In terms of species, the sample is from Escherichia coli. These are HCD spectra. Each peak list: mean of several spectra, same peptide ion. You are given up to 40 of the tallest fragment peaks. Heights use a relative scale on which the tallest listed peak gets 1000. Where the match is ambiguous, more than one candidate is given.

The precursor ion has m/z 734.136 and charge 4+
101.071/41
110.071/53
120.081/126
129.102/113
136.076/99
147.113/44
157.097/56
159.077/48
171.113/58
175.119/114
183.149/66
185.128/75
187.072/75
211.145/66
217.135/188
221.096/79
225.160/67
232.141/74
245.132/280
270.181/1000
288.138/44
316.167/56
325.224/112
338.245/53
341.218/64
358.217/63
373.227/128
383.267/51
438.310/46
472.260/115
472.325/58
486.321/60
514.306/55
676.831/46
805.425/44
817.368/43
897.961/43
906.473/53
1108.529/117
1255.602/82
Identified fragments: {"175.119": "y1 +R", "232.141": "y2 +G", "897.961": "y17(2+)", "187.072": "b2 +DA", "159.077": "a2", "101.071": "immonium Q", "136.076": "immonium Y"}
Best candidate: DAIPTQSVLTITSN[Deamidated]VVYGKKTGNTPDGR [weak, 50%]; DAIPTQSVLTITSNVVYGKKTGN[Deamidated]TPDGR [very weak, 5%]
The fragments leave the site open.